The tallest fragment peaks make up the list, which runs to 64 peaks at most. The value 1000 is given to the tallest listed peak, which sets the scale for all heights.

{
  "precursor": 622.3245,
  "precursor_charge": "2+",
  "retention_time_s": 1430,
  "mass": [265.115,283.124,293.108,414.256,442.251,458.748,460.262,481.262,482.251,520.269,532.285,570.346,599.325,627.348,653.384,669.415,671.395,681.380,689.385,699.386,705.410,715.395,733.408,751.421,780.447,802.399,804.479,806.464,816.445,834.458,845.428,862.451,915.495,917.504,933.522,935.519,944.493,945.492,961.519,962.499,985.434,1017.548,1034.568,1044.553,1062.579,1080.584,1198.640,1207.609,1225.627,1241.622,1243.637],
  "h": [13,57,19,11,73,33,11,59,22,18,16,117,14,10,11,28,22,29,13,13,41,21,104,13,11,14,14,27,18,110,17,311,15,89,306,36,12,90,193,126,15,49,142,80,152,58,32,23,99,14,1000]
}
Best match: RVWKYEVTY
Confidence: 99%
Mods: none; Molecular formula: C60H86N14O15; Monoisotopic mass: 1242.6397 Da; Backbone bonds with an ion: 5 of 8; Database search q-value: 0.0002; Protein: Ephrin type-A receptor 2 (EPHA2, P29317); Protein's organism: Homo sapiens; Neutral mass: 1242.634 Da; Order not shown by the fragments: R1-W3, T8-Y9
Fragment matches: 283.12 [y2]; 802.40 [y6]; 442.25 [b3]; 570.35 [b4]; 733.41 [b5]; 862.45 [b6]; 961.52 [b7]; 481.26 [b7++]; 265.12 [y2-H2O]; 715.40 [b5-H2O]; 845.43 [b6-NH3]; 944.49 [b7-NH3]; 1044.55 [b8-H2O]; 414.26 [a3]; 705.41 [a5]; 834.46 [a6]; 933.52 [a7]; 1243.64 [p]; 520.27 [internal KYEV]

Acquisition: Derived from Homo sapiens. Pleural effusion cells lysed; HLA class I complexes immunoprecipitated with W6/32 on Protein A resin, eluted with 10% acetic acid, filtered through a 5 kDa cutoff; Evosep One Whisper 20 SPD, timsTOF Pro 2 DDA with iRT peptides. Experimental condition: material: pleural effusion cells; clinical group: epithelioid malignant pleural mesothelioma; extract: HLA class I peptides (W6/32 immunoprecipitation). Data were acquired on peptides that had not been treated with a protease. Instrument for these spectra: Bruker Daltonics timsTOF series.